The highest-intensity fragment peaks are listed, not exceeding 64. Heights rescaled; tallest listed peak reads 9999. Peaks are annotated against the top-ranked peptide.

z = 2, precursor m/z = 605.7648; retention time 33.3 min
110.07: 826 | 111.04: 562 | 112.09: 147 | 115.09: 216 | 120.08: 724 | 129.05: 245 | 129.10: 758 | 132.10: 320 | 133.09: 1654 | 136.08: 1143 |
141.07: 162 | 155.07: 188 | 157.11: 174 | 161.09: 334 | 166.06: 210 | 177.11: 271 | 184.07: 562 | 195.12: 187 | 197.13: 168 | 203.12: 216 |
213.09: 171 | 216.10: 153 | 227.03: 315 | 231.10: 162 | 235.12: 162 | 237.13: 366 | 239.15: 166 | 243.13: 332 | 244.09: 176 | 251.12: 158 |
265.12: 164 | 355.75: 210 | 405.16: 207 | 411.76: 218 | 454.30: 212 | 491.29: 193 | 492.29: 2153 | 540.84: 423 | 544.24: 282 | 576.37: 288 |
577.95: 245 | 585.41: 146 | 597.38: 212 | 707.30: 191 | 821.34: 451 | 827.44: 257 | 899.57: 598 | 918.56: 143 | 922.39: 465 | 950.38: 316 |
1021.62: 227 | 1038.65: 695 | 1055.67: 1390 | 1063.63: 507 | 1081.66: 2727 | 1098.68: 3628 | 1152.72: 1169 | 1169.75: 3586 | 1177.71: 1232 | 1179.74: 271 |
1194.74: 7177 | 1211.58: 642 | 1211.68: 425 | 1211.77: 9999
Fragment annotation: 132.10 [y1], 544.24 [b4], 707.30 [b5], 821.34 [b6], 950.38 [b7], 243.13 [y2-H2O], 922.39 [a7], 112.09 [imm R-NH3], 136.08 [imm Y]
Proposed peptide: REEEYNEEL
Match confidence: highly likely
Alternative assignments: none
Mods: none | Calculated mass: 1209.5150 Da | Cleavages seen: 5 of 8 | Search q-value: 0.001 | Organism: Homo sapiens | Order taken from the database: R1-E4

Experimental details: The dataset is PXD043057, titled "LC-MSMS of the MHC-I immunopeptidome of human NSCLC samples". The sample is from Homo sapiens. Conditions of this sample: material: lung tumor tissue; clinical group: non-small cell lung carcinoma; extract: MHC class I immunoprecipitation (W6/32), eluted peptides. Keep in mind that nobody digested this sample with a protease before measuring it. The data come from orbitrap.